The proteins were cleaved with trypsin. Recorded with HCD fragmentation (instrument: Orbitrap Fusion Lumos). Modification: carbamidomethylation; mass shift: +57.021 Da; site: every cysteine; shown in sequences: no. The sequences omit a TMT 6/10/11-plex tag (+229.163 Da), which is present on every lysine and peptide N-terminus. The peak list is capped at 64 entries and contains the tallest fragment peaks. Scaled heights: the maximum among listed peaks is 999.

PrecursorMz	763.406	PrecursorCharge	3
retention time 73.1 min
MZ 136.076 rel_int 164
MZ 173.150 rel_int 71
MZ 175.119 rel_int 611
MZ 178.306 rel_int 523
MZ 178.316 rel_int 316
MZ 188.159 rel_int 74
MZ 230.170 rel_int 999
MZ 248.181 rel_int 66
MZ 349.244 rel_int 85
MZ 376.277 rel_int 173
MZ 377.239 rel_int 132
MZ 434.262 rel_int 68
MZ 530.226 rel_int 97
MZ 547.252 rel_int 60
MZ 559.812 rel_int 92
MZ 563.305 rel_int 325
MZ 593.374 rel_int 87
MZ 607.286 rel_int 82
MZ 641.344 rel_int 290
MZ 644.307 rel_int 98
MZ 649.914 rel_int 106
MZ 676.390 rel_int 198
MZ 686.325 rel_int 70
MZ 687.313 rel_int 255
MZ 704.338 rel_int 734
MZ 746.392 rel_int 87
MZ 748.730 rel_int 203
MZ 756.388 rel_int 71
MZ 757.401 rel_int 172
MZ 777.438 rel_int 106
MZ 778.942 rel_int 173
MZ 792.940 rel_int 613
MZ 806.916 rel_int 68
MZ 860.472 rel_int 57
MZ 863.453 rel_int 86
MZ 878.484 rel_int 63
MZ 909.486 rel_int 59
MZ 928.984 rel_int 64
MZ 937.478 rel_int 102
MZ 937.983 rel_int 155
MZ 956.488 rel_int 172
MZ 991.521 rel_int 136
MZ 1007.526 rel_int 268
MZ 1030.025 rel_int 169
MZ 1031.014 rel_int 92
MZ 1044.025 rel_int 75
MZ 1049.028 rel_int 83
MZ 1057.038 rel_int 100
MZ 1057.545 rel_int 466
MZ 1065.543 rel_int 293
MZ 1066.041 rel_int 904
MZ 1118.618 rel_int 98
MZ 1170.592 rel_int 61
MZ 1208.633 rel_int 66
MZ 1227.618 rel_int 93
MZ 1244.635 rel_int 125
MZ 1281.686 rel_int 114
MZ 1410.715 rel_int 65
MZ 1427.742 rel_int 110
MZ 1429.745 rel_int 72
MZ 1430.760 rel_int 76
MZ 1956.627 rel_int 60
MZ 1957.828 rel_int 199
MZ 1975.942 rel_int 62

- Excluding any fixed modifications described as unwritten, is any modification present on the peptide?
  Nope.

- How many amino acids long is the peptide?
  16 residues.

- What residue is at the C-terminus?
  Arginine (R)

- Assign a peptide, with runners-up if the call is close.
  FGELTTEYGKPPGYDR (confident, 99%)

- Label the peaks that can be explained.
  immonium Y 136.076
y1 175.119
tag ion 230.170
a1 349.244
b1 377.239
b2 434.262
int(PPGYD) 530.226
y8^2 559.812
b3 563.305
y5 607.286
y9^2 641.344
b4 676.390
y6-H2O 686.325
y6-NH3 687.313
y6 704.338
y11^2 756.388
prec-H2O^3 757.401
b5 777.438
b10^2 792.940
y12^2 806.916
b6-H2O 860.472
y13^2 863.453
b6 878.484
y15^2 956.488
b14-NH3^2 991.521
b7 1007.526
b15-NH3^2 1049.028
b15^2 1057.545
y8 1118.618
b8 1170.592
b9 1227.618
y9 1281.686
y10 1410.715

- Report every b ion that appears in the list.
  b1, b2, b3, b4, b5, b6, b7, b8, b9, b10 and b15.

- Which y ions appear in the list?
  y1, y5, y6, y8, y9, y10, y11, y12, y13 and y15.